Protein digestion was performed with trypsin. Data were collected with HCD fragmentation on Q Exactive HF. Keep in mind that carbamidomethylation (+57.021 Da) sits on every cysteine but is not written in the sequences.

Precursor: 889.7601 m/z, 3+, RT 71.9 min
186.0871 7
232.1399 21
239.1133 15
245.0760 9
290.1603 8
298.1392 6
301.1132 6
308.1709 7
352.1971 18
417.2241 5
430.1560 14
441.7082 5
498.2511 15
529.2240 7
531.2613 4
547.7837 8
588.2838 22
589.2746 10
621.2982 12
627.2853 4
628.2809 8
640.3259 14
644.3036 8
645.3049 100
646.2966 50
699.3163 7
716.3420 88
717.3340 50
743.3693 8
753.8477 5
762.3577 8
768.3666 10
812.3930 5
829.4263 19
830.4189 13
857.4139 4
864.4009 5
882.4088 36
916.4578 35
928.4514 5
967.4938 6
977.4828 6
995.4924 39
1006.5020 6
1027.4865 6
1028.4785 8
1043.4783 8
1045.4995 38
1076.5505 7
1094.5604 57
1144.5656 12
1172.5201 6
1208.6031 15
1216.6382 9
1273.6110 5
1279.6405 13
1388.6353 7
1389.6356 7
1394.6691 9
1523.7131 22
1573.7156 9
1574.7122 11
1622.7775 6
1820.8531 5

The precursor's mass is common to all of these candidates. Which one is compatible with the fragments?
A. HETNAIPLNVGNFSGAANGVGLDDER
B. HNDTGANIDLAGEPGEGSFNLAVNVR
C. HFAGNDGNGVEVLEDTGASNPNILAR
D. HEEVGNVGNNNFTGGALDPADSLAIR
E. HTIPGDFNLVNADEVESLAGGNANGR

The answer is E, HTIPGDFNLVNADEVESLAGGNANGR.

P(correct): 99%
Fragment ions:
186.0871,internal NA
232.1399,y2
239.1133,b2
245.0760,internal DE
301.1132,internal NAD
352.1971,b3
417.2241,y4
430.1560,internal NADE
441.7082,b8²⁺
498.2511,b9²⁺
531.2613,y5
547.7837,b10²⁺
588.2838,y6
621.2982,b6
628.2809,y7-NH3
640.3259,b12²⁺
644.3036,internal PGDFNL
645.3049,y7
699.3163,y8-NH3
716.3420,y8
753.8477,b14-NH3²⁺
762.3577,b14²⁺
768.3666,b7
812.3930,y9-NH3
829.4263,y9
864.4009,b8-H2O
882.4088,b8
916.4578,y10
967.4938,a9
977.4828,b9-H2O
995.4924,b9
1027.4865,y11-H2O
1028.4785,y11-NH3
1045.4995,y11
1076.5505,b10-H2O
1094.5604,b10
1144.5656,y12
1208.6031,b11
1273.6110,y13
1279.6405,b12
1388.6353,y14
1389.6356,y14+i
1394.6691,b13
1523.7131,b14
1573.7156,y16
1574.7122,y16+i
1622.7775,b15
1820.8531,b17-H2O